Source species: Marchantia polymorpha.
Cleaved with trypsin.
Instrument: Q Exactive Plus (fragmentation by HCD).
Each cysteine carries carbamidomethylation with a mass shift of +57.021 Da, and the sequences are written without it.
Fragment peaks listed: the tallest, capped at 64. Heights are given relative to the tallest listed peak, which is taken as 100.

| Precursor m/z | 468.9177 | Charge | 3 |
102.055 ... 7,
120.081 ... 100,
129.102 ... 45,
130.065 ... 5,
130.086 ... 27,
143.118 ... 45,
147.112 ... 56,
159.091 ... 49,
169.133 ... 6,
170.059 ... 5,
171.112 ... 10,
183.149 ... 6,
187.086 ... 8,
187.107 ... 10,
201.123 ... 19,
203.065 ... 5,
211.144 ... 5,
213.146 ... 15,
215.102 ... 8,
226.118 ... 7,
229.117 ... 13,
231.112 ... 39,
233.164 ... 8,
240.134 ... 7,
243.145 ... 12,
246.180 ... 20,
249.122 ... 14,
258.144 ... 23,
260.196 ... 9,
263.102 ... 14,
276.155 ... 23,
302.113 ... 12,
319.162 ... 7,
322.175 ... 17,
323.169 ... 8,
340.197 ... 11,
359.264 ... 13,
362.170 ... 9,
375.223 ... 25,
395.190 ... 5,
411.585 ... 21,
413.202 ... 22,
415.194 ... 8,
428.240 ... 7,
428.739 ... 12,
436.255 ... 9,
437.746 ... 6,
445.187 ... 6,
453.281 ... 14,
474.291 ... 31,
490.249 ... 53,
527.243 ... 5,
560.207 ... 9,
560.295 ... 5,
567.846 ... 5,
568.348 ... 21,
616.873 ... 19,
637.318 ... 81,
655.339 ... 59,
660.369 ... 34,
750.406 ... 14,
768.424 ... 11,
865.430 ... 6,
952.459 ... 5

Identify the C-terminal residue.
That is lysine (K).

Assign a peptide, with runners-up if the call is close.
KNPLSDLFDVEK [0.99]

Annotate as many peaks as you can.
- 102.055: immonium E
- 120.081: immonium F
- 129.102: y1-H2O
- 130.086: y1-NH3
- 147.112: y1
- 183.149: int. PL-CO
- 187.107: int. DV-CO
- 201.123: int. LS
- 203.065: int. SD
- 211.144: int. PL
- 215.102: int. DV
- 226.118: b2-NH3
- 229.117: int. DL
- 243.145: b2
- 258.144: y2-H2O
- 263.102: int. FD
- 276.155: y2
- 319.162: y5 2+
- 323.169: b3-NH3
- 340.197: b3
- 362.170: int. FDV
- 375.223: y3
- 413.202: int. PLSD
- 436.255: b4-NH3
- 453.281: b4
- 490.249: y4
- 637.318: y5
- 655.339: b6
- 750.406: y6
- 768.424: b7
- 865.430: y7
- 952.459: y8

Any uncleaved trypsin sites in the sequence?
1 left uncut: after K1.

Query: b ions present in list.
b2, b3, b4, b6 and b7.